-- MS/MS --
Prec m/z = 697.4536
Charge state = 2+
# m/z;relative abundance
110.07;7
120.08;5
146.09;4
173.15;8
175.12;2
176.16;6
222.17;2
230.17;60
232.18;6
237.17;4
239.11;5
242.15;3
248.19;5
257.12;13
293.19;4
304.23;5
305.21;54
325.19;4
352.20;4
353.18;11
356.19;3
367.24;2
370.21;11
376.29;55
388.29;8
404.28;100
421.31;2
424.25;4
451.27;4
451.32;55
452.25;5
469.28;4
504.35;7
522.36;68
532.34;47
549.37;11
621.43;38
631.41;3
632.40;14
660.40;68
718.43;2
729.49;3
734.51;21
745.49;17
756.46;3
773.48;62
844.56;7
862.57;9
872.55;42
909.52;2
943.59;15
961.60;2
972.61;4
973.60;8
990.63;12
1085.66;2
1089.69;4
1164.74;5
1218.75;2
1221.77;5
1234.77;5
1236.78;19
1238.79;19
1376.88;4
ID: [TMTpro]-VQQLVAK[TMTpro] (confident, 99%)
Modifications: a TMTpro tag on the N-terminus and a TMTpro tag on K7
Error: -1.7 ppm
Explained intensity: 73%
Backbone bonds with an ion: 6 of 6
From protein: Lipid droplet-regulating VLDL assembly factor AUP1 (AUP1, Q9Y679)
Organism: Homo sapiens
Measured neutral mass: 1392.893 Da
Order taken from the database: none
Peak labels:
ion	m/z
int(QL)	242.15
int(QQ)	257.12
cleaved tag	305.21
int(QQL)	370.21
a1	376.29
b1	404.28
y1	451.32
int(QQLV)	469.28
a2	504.35
y2	522.36
b2	532.34
y3	621.43
a3	632.40
b3	660.40
y4	734.51
a4	745.49
b4-NH3	756.46
b4	773.48
a5	844.56
y5	862.57
b5	872.55
b6	943.59
y6-NH3	973.60
y6	990.63

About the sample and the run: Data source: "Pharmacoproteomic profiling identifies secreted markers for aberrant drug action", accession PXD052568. Sample from Homo sapiens. Conditions of this sample: strain: HepaRG. Digest: trypsin.